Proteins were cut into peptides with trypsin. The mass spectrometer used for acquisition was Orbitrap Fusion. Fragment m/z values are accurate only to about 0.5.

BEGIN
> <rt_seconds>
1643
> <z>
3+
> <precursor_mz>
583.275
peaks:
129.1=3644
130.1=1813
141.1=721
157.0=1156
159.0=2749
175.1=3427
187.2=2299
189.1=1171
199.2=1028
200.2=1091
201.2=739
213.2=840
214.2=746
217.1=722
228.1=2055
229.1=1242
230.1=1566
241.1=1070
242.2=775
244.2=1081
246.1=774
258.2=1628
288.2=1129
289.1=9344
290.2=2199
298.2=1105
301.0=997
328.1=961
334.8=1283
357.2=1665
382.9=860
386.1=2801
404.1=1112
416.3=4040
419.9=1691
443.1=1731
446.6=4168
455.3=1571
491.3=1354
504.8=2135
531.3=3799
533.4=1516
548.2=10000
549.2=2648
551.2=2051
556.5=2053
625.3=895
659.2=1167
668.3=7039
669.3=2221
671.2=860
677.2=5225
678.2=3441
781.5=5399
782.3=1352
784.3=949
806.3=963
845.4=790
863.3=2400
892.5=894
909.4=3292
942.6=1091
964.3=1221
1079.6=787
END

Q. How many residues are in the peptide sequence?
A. Number of residues: 16.

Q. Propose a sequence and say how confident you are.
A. AKQDLLDTGEEGSDNR (prob. 0.99)

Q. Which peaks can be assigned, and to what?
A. 175.1 (y1+); 200.2 (b2+); 246.1 (y4++); 289.1 (y2+); 328.1 (b3+); 386.1 (y3-H2O+); 404.1 (y3+); 443.1 (b8++ or b4+); 491.3 (y4+); 531.3 (y10-H2O++ or y5-NH3+); 548.2 (y5+); 549.2 (y5+ M+1); 659.2 (y6-H2O+); 677.2 (y6+); 784.3 (b7+); 806.3 (y7+); 845.4 (y8-H2O+); 863.3 (y8+); 942.6 (b9+); 964.3 (y9+)